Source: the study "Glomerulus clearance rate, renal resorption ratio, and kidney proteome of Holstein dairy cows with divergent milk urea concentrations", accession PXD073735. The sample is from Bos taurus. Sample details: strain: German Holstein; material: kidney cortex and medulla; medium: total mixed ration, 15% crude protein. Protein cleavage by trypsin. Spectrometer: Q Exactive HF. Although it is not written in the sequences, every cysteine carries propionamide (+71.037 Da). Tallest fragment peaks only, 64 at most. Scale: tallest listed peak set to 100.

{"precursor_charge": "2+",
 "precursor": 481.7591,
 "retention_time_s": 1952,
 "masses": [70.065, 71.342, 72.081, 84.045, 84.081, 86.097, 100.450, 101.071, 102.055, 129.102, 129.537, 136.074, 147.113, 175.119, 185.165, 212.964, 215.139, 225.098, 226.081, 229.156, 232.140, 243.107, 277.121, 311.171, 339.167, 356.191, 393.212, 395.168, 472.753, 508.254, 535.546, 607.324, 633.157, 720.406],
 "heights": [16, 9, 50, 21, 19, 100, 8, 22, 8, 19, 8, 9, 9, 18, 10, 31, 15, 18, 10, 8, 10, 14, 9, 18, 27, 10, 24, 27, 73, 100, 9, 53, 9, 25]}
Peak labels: 72.08 is V immonium | 84.05 is Q-NH3 immonium | 86.10 is L/I immonium | 101.07 is a1 | 175.12 is y1 | 225.10 is b2-H2O | 226.08 is b2-NH3 | 232.14 is y2 | 243.11 is b2 | 277.12 is internal IM[+31.9898] | 339.17 is b3-NH3 | 356.19 is b3 | 395.17 is y3 | 472.75 is precursor-H2O^2 | 508.25 is y4 | 607.32 is y5 | 720.41 is y6
Candidate sequences:
- QNLVIM[+31.9898]GR (90%)
Error: +2.2 ppm
Matched intensity: 72%
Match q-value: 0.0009
Neutral mass: 961.504 Da
Order taken from the database: Q1-N2